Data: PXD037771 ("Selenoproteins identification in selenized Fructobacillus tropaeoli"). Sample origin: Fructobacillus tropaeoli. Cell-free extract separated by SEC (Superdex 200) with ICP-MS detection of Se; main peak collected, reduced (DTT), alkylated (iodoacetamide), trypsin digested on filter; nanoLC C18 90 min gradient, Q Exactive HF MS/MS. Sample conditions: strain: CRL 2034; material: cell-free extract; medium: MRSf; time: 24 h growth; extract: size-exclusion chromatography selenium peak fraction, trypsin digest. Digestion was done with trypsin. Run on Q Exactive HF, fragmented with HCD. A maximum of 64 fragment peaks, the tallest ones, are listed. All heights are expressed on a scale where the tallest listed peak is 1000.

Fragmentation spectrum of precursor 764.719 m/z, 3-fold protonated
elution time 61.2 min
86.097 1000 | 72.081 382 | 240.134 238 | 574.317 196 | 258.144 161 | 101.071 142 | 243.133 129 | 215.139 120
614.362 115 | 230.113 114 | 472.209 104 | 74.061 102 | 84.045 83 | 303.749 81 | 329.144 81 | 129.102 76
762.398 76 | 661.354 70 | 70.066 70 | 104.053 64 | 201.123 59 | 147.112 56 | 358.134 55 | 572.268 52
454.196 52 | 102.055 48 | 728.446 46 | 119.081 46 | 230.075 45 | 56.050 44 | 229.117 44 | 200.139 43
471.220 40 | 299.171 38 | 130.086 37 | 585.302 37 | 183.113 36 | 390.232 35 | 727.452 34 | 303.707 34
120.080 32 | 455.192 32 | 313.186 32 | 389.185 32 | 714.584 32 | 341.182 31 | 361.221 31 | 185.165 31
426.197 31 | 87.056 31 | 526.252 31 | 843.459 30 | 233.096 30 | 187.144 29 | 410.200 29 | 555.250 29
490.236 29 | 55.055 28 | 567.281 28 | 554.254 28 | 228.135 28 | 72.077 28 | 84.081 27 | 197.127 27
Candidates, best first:
1. GSIMTLGDNALTQVETSPSGSVK, fairly high, 90%
Chemical formula: C95H162N26O37S; Calculated monoisotopic mass: 2291.1315 Da; Share of listed intensity explained: 75%; Cleavages seen: 8 of 22; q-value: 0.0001; Protein: Protein RecA (recA, A0A3F3H6V3); Position in protein: 33-55; Taxon: Fructobacillus tropaeoli; Measured neutral mass: 2291.135 Da; Residues whose order the peaks leave open: G1-I3, L6-E15, P18-S19, G20-V22
Fragment assignments: 70.066 imm(P), 72.081 imm(V), 74.061 y1(2+), 84.045 imm(E-H2O), 84.081 imm(K-NH3), 86.097 imm(L/I), 87.056 imm(N), 101.071 imm(Q), 102.055 imm(E), 104.053 imm(M), 129.102 y1-H2O, 130.086 y1-NH3, 147.112 y1, 183.113 SI-H2O internal, 187.144 TL-CO internal, 197.127 TL-H2O internal, 200.139 QV-CO internal, 201.123 SI internal, 215.139 TL internal, 228.135 QV internal, 229.117 VE internal, 230.075 DN internal, 230.113 TQ internal, 233.096 MT internal, 240.134 b3-H2O, 258.144 b3, 299.171 NAL internal, 329.144 SPSG internal, 358.134 GDNA internal, 389.185 b4, 390.232 y4, 490.236 b5, 574.317 y6, 585.302 b6-H2O, 661.354 y7, 762.398 y8